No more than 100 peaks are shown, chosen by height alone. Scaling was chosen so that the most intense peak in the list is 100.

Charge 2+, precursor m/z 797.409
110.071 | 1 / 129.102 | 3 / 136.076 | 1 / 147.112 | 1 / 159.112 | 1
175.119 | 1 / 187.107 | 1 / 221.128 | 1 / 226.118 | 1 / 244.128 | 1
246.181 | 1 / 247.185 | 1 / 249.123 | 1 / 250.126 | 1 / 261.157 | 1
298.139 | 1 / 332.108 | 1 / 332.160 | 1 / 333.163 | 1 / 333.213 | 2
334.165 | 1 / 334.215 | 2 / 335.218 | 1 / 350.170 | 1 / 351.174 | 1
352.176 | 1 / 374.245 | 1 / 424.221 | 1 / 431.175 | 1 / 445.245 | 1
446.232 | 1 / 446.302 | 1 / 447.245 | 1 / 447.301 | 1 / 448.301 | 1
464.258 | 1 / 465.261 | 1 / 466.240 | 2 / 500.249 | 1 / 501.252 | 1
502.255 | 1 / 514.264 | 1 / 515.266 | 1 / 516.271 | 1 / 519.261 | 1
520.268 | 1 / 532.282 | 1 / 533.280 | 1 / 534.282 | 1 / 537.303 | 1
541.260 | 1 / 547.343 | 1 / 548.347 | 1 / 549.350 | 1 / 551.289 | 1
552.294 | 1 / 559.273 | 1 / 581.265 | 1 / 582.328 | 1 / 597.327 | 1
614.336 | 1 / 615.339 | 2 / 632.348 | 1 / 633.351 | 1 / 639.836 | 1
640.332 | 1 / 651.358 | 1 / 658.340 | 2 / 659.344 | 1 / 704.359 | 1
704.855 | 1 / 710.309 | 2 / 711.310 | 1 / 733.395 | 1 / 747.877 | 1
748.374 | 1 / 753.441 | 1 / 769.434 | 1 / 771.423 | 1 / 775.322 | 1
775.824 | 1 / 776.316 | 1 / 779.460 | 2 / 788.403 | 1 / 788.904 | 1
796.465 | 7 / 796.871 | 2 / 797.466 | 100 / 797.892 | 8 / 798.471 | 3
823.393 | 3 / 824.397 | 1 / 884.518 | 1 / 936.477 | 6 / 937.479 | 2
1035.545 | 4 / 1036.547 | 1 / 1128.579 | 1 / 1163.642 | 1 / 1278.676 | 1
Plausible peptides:
1) VSEDKVLIEDAGYR [confident]
PTMs: none
Chemical formula: C69H112N18O25
Calculated mass: 1592.8046 Da
Matched intensity: 18%
Species: Bacteroides intestinalis
Order not fixed by the main ion series: A11-Y13
Peak annotations: 136.076 is Y immonium, 159.112 is a(2), 175.119 is y(1), 187.107 is b(2), 298.139 is b(3)-H2O, 332.108 is internal SED, 431.175 is b(4), 466.240 is y(4), 541.260 is b(5)-H2O, 559.273 is b(5), 581.265 is y(5), 582.328 is y(10)^2, 639.836 is y(11)^2, 640.332 is b(6)-H2O, 658.340 is b(6), 659.344 is b(6) M+1, 704.359 is y(12)^2, 704.855 is y(12)^2 M+1, 710.309 is y(6), 711.310 is y(6) M+1, 747.877 is y(13)^2, 748.374 is y(13)^2 M+1, 771.423 is b(7), 788.403 is p-H2O^2, 788.904 is p-H2O^2 M+1, 823.393 is y(7), 824.397 is y(7) M+1, 936.477 is y(8), 937.479 is y(8) M+1, 1035.545 is y(9), 1036.547 is y(9) M+1, 1128.579 is b(10), 1163.642 is y(10), 1278.676 is y(11)

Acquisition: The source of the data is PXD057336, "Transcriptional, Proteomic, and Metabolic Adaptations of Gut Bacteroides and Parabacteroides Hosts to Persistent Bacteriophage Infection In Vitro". Enzyme: trypsin. Instrument: Orbitrap Exploris 480 (fragmentation by HCD).